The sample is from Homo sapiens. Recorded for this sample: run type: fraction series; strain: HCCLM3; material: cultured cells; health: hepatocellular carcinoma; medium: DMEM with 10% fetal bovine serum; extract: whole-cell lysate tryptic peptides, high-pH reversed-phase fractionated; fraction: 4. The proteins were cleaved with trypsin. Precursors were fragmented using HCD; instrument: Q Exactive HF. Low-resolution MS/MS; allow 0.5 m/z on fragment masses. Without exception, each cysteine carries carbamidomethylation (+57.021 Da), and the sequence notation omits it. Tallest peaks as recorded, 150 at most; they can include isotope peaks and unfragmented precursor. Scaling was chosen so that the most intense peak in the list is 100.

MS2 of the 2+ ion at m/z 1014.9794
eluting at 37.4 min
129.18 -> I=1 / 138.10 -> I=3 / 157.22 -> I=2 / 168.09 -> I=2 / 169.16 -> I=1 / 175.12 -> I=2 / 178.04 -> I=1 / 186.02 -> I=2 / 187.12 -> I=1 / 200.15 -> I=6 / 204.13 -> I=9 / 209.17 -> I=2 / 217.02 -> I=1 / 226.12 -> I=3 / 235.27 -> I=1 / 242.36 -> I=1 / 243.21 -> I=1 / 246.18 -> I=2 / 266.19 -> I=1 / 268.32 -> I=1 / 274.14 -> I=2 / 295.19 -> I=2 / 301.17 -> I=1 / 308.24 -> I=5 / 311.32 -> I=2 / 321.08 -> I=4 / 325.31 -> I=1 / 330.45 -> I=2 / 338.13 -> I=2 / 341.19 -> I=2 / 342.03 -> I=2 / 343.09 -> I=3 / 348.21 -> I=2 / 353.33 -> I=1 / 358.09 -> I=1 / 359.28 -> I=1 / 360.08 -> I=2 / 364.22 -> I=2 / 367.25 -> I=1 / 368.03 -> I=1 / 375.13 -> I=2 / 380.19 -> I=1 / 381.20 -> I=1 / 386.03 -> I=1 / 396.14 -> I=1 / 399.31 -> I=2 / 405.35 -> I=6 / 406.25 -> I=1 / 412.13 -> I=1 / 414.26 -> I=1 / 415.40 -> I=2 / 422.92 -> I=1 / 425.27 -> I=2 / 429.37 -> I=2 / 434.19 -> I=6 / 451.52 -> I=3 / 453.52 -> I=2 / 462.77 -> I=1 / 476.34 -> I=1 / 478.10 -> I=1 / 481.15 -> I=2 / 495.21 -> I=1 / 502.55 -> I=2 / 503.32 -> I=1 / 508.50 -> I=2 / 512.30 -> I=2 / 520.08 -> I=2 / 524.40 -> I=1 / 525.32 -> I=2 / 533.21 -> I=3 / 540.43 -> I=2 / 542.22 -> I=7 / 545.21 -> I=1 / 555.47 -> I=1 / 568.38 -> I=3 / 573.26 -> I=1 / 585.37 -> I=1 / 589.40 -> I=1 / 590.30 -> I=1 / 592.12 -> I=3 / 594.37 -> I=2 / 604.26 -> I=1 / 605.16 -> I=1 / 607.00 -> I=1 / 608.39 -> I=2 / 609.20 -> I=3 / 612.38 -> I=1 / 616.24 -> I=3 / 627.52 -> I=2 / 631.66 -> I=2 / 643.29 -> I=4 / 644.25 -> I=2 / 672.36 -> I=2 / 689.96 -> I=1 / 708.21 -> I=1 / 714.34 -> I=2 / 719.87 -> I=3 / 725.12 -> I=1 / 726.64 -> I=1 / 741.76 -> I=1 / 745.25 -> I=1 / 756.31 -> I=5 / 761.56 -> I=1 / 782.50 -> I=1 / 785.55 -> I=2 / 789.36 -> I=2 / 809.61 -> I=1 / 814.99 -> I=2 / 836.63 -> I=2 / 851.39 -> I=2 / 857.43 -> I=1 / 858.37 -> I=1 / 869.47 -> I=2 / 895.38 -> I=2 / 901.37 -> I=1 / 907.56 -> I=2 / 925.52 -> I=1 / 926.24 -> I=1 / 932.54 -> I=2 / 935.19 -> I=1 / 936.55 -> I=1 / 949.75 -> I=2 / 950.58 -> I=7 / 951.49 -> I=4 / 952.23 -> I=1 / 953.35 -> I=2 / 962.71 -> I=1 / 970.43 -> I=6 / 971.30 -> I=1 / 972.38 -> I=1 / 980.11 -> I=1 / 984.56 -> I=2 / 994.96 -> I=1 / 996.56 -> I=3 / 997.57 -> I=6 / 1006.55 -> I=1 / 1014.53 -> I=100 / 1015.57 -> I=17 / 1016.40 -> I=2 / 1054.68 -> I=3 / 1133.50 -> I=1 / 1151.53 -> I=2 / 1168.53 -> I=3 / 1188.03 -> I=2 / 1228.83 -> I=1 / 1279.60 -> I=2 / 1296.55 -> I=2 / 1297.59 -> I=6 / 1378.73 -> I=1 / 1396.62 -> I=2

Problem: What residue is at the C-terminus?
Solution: K = lysine.

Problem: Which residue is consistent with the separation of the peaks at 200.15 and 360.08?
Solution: The difference is 159.93, which corresponds to cysteine (C) with carbamidomethylation, residue mass 160.03.

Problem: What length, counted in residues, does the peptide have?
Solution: 19 residues.

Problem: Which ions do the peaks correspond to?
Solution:
204.13	y2 +GK
348.21	y4 +SG
405.35	y5 +G
542.22	y6 +H
643.29	y7 +T
756.31	y8 +L
869.47	y9 +I
997.57	y10 +Q
1054.68	y11 +G
1168.53	y12 +N
1297.59	y13 +E
1396.62	y14 +V
200.15	b2 +AQ
360.08	b3 +C
520.08	b4 +C
342.03	b3-H2O
343.09	b3-NH3
616.24	b5-NH3
714.34	b6-H2O
406.25	y5 isotope
644.25	y7 isotope

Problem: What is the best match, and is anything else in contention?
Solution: AQCCLVENGQILTHGSGGK
Match probability: 99%
Competing matches: nothing close

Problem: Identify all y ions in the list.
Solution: y2, y4, y5, y6, y7, y8, y9, y10, y11, y12, y13 and y14.

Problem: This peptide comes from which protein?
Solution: Probable E3 ubiquitin-protein ligase HERC1 (HERC1, Q15751), residues 2040 to 2058.

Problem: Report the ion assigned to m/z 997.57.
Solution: The peak at m/z 997.57 is assigned to y10, which represents the last 10 residues (QILTHGSGGK), charge 1+.